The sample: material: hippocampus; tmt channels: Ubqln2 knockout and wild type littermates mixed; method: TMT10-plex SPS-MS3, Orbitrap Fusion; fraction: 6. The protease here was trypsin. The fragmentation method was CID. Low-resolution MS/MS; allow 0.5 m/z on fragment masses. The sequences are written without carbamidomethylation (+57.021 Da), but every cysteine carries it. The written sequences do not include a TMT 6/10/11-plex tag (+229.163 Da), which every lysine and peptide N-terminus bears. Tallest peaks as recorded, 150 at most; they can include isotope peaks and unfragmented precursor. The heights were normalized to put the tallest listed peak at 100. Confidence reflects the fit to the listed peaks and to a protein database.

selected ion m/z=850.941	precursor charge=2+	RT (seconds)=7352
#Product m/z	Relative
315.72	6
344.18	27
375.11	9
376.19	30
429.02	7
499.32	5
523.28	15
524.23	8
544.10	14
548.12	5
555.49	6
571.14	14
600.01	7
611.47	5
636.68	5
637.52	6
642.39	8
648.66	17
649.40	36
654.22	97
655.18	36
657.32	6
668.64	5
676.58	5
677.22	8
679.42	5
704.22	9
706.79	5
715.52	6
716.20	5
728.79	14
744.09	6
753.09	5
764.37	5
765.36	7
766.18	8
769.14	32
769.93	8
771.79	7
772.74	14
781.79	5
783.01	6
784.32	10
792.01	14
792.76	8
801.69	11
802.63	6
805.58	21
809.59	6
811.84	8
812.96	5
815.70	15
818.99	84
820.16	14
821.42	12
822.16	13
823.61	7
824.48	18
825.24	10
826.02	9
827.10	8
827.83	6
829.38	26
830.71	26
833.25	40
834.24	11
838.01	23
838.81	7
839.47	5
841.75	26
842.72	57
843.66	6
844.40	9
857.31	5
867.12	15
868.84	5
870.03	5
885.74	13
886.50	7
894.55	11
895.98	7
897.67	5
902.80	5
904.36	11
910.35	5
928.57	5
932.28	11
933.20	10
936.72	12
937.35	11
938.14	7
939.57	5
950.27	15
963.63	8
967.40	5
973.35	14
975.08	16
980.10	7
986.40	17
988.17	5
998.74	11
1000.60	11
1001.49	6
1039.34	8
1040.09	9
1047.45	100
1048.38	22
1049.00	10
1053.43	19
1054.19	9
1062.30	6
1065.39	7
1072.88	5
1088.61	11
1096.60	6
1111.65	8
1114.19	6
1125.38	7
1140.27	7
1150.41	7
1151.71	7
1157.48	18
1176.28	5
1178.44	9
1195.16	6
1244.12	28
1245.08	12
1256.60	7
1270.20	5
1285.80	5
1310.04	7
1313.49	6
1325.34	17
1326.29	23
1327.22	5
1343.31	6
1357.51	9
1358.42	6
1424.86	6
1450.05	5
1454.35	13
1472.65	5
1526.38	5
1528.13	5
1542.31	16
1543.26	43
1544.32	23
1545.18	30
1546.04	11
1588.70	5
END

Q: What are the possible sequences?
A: NISCEVDMFK
P(correct): 99%

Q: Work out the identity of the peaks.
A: b7 (1047.45), y3 (654.22), precursor-NH3²⁺ (842.72), b5 (833.25), y3 13C (655.18), y4 (769.14), y1 (376.19), b1 (344.18), precursor-H2O²⁺ (841.75), b7 13C (1048.38), y7 (1157.48), b9 (1325.34), y2 (523.28), b3 (544.10), b6 (932.28), b5 13C (834.24), b8 (1178.44), b4 (704.22), y9 (1357.51), a2 (429.02), y9 13C (1358.42)